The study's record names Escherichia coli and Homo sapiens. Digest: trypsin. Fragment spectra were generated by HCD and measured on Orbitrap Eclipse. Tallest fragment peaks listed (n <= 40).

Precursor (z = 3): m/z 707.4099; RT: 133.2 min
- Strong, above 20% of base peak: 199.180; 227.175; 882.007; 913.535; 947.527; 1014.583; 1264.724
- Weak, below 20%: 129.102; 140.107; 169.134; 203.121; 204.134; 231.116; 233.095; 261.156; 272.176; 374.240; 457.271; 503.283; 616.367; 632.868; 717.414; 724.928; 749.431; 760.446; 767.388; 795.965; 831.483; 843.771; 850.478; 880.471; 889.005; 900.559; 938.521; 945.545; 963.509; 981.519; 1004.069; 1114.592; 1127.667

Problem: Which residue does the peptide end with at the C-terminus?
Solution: Lysine, K.

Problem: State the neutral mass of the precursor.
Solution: Neutral mass = 3 × (m/z − 1.00728) = 2119.208 Da.

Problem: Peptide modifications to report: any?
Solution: Yes - propionylation on K8.

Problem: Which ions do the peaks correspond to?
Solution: 129.102: y1-H2O, 199.180: a2, 204.134: y2, 227.175: b2, 233.095: internal MT, 261.156: y3, 374.240: y4, 457.271: y9^2+, 503.283: y5, 616.367: y6, 632.868: y12^2+, 717.414: y7, 724.928: y13^2+, 760.446: y14^2+, 795.965: y15^2+, 831.483: y16^2+, 882.007: y17^2+, 913.535: y9, 938.521: y18-H2O^2+, 947.527: y18^2+, 1004.069: y19^2+, 1014.583: y10, 1127.667: y11, 1264.724: y12

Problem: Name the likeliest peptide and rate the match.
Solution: IIMTAAAK(prop)HLTPVTLELGGK - 90%

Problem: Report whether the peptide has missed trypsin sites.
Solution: None present.

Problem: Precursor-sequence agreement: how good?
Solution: m/z calculated: 707.4098. Resulting error: +0.2 ppm.

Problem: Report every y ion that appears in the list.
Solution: y2, y3, y4, y5, y6, y7, y9, y10, y11, y12, y13, y14, y15, y16, y17, y18 and y19.